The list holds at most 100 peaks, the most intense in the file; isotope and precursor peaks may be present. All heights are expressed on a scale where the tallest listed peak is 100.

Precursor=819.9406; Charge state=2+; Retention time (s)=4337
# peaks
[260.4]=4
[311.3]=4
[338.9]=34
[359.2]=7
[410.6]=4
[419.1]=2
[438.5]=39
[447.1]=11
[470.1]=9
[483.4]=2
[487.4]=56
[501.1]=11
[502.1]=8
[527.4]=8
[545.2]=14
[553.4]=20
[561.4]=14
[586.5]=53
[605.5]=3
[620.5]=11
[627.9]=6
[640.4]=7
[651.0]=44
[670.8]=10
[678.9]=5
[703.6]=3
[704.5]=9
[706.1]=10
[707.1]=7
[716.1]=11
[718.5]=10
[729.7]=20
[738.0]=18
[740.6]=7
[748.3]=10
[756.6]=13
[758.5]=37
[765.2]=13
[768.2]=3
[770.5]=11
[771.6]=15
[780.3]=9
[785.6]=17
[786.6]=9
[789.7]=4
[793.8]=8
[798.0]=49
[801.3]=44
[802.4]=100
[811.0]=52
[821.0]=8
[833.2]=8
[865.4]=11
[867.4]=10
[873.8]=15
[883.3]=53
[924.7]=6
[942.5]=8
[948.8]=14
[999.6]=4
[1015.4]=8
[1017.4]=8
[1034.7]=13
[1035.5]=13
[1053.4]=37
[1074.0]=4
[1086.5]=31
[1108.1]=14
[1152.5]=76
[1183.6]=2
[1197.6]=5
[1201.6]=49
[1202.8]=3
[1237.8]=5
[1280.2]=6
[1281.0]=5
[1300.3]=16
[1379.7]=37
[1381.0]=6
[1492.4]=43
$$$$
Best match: (pyro)-QAGVVDSGGEGLVQVLK
Assignment confidence: high, 99%
Formula: C71H119N19O25
Bond coverage: 10 of 16
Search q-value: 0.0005
Protein: DhaL domain-containing protein (SAMN02745229_02239, A0A1M5ZGR2)
Organism: Butyrivibrio fibrisolvens
Residues whose order the peaks leave open: Q1-V4, G9-E10, G11-L12, L16-K17
Marked peaks:
1152.5 → b13
487.4 → y4
883.3 → b10
586.5 → y5
811.0 → precursor-H2O++
1201.6 → y12
651.0 → y13++
438.5 → b5
1379.7 → b15
1053.4 → b12
338.9 → b4
1086.5 → y11
553.4 → b6
756.6 → y7
865.4 → b10-H2O
867.4 → y8-H2O
470.1 → y4-NH3
942.5 → y9
640.4 → b7
359.2 → y3
260.4 → y2
999.6 → y10
311.3 → a4
1202.8 → y12 isotope
1183.6 → y12-H2O

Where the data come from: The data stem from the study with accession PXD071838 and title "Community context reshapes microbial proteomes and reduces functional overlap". Digestion of the proteins employed trypsin. These are CID spectra. Fragment masses are of low resolution, good to about 0.5 m/z.